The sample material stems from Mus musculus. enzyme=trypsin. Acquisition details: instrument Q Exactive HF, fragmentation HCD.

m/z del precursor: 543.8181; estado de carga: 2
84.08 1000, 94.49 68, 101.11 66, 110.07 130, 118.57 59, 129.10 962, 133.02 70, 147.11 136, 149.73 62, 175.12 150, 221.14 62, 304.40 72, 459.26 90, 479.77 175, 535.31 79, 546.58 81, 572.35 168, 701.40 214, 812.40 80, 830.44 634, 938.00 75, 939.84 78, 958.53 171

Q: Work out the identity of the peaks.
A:
| m/z | ion |
|---|---|
| 175.12 | y1 +R |
| 459.26 | y4 +NAV |
| 572.35 | y5 +L |
| 701.40 | y6 +E |
| 830.44 | y7 +E |
| 958.53 | y8 +K |
| 479.77 | y8^2 |
| 101.11 | a1 |
| 535.31 | p-NH3^2 |
| 84.08 | immonium K-NH3 |

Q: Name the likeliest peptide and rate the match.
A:
  KKEELNAVR - almost certain, 99%

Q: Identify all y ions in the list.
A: y1, y4, y5, y6, y7 and y8.

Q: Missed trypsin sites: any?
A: 2 (after K1 and K2).

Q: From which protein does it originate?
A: Dystrophin (Dmd, P11531), residues 1924 to 1932.